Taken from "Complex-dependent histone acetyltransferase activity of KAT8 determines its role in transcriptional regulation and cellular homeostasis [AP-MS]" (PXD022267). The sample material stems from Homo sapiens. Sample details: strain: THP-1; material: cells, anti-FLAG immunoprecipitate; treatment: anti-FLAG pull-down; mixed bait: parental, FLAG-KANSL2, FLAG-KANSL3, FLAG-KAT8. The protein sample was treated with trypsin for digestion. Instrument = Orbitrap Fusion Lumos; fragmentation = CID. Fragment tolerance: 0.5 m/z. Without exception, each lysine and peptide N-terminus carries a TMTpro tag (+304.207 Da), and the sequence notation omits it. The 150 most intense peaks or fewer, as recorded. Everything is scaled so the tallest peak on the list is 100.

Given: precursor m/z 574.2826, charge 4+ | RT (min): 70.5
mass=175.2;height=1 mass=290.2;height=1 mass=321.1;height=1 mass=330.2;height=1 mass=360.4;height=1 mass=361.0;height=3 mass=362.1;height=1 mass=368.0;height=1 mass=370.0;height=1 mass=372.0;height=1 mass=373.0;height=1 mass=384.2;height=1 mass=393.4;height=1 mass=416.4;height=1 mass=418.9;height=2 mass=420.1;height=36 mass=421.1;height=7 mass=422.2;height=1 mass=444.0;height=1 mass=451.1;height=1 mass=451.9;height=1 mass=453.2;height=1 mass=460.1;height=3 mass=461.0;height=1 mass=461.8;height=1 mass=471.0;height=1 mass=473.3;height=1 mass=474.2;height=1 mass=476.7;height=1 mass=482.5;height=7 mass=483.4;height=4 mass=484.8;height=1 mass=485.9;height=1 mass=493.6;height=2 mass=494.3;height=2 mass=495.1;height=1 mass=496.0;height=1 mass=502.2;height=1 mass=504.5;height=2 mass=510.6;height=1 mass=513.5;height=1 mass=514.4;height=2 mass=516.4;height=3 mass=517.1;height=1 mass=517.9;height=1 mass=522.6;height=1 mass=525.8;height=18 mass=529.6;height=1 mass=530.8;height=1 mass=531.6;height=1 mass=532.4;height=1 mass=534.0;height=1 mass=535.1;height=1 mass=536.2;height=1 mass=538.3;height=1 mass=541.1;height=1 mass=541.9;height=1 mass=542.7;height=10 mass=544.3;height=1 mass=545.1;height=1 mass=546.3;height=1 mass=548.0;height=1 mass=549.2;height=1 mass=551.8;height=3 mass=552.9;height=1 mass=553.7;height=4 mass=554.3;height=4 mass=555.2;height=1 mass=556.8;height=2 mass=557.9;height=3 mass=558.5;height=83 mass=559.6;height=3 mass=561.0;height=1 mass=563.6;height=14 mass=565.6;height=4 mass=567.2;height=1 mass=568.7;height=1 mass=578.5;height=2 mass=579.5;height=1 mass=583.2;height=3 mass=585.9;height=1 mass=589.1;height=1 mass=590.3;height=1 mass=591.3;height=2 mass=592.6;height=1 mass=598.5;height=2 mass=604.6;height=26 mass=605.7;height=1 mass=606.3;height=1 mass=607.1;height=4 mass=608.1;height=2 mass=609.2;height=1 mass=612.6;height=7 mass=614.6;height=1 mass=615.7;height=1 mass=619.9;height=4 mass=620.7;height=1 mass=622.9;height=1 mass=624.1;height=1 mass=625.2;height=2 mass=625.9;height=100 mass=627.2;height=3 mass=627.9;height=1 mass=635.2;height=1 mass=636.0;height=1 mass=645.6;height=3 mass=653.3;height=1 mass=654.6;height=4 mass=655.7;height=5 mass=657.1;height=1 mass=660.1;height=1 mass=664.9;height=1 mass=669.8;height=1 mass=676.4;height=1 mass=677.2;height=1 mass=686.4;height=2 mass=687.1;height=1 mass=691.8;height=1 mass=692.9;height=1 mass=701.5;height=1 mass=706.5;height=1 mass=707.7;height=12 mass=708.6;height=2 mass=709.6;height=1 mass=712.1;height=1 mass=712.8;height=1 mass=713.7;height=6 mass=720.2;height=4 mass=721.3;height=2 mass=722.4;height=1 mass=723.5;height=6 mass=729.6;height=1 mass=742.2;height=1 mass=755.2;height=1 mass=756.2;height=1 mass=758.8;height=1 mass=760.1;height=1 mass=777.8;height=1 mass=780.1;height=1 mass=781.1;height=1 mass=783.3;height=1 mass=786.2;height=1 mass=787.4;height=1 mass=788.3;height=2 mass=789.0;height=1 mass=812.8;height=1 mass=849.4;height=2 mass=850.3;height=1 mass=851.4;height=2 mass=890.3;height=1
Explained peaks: 361.0 [y3] | 362.1 [y3 M+1] | 420.1 [b1] | 421.1 [b1 M+1] | 460.1 [y4] | 493.6 [y8^2] | 525.8 [b10^3] | 558.5 [y9^2] | 563.6 [b11^3] | 607.1 [y5] | 608.1 [y5 M+1] | 625.9 [y15^3] | 707.7 [b15^3] | 720.2 [y6] | 849.4 [y7] | 850.3 [y7 M+1]
Assignment: DM[Oxidation]RDEVLEHELM[Oxidation]VADR
Conf.: near certain, 98%
Calculated mass: 2293.1003 Da
Explained intensity: 58%
Backbone bonds with an ion: 9 of 15
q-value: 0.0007
Order not fixed by the main ion series: M2-L7, A14-D15